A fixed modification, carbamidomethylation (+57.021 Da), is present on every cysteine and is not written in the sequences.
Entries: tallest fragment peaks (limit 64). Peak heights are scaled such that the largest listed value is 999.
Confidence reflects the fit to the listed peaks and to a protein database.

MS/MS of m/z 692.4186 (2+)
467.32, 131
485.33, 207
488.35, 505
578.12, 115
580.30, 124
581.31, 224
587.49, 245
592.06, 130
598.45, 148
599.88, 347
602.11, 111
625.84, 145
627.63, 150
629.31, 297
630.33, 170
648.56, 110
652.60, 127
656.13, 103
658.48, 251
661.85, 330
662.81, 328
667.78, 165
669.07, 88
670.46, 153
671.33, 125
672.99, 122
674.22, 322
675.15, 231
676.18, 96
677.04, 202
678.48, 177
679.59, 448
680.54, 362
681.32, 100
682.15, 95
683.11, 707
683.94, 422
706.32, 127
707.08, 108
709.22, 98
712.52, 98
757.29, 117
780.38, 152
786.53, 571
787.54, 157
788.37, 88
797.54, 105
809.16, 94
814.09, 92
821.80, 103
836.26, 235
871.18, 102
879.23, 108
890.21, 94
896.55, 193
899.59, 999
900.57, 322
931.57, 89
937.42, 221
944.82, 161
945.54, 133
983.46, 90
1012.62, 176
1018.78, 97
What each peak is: 488.35 y4, 587.49 y5, 658.48 y6, 786.53 y7, 899.59 y8, 1012.62 y9, 485.33 b5, 598.45 b6, 797.54 b8, 896.55 b9, 467.32 b5-H2O, 683.11 precursor-H2O++, 787.54 y7 13C, 900.57 y8 13C
Rank 1: VGNTLIQAVSLLR 99%
Molecular formula: C61H110N18O18; Calculated monoisotopic mass: 1382.8245 Da; Matched intensity: 36%; Bonds covered: 6 of 12; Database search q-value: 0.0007; Observed mass: 1382.823 Da; Order taken from the database: V1-T4, S10-R13

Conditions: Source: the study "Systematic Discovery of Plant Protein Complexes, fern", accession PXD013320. Organism of origin: Ceratopteris richardii. Recorded for this sample: run type: fraction series; material: frond extract; extract: native extract, size exclusion chromatography. For digestion, trypsin was used. Measurements were performed with Orbitrap Fusion as the instrument. Fragments were measured at unit resolution, so match them within 0.5 m/z.